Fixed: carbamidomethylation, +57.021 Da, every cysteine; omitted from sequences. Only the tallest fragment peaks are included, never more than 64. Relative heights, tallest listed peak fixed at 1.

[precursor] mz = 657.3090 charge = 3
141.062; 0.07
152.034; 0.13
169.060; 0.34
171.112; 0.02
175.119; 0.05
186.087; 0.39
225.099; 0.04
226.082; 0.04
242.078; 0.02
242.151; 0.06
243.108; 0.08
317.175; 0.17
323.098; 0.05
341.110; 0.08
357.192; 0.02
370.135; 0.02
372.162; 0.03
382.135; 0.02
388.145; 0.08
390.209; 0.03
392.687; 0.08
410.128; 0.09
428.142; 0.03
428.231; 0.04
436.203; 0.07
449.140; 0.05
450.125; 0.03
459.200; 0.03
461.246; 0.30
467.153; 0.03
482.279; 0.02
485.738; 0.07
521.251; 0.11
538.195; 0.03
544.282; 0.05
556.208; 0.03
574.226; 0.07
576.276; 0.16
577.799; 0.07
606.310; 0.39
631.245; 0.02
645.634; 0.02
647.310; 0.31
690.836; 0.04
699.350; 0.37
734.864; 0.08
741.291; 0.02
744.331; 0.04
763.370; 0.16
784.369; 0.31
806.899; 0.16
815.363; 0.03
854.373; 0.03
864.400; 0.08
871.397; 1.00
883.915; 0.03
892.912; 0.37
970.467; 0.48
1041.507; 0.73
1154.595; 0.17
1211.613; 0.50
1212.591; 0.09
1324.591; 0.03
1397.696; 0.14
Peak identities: y8 (871.397), y10 (1041.507), y12 (1211.613), y9 (970.467), y12 2+ (606.310), b2 (186.087), y18 2+ (892.912), y13 2+ (699.350), b2-NH3 (169.060), y7 (784.369), y6 (647.310), y4 (461.246), y11 (1154.595), y15 2+ (763.370), y5 (576.276), y16 2+ (806.899), y13 (1397.696), y10 2+ (521.251), y14 2+ (734.864), QGDS internal (388.145), y17 2+ (864.400), y7 2+ (392.687), b3 (243.108), b4-NH3 (341.110), y8 2+ (436.203), y9 2+ (485.738), y11 2+ (577.799), GLA internal (242.151), y1 (175.119), b3-NH3 (226.082), b3-H2O (225.099), AWGL internal (428.231), y13-NH3 2+ (690.836), y3 (390.209), y8-NH3 (854.373), y18-H2O 2+ (883.915), b5-NH3 (428.142), WGL internal (357.192), GL internal (171.112), b8-H2O (741.291)
Peptide candidates:
  GQGDSGAWGLAVSHADASQR (confidence 0.99)
Modified residues: none; Chemical formula: C81H124N28O30; Explained intensity: 87%; Protein: glucan endo-1,3-beta-D-glucosidase (SMACR_03868, A0A8S8ZQ42); Protein positions: 262-281; Stretches of unproven order: G1-Q2, S18-Q19

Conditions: Biological source: Sordaria macrospora. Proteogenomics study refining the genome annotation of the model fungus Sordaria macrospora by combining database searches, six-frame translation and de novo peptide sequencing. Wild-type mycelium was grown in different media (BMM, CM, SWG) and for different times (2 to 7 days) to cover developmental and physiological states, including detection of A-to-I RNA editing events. Sample details: strain: R19027 (wild type); genotype: wild type; genome: PRJNA391581; material: mycelium; time: 7 days; medium: BMM liquid medium; method: trypsin digestion, pH 8. The protease here was trypsin.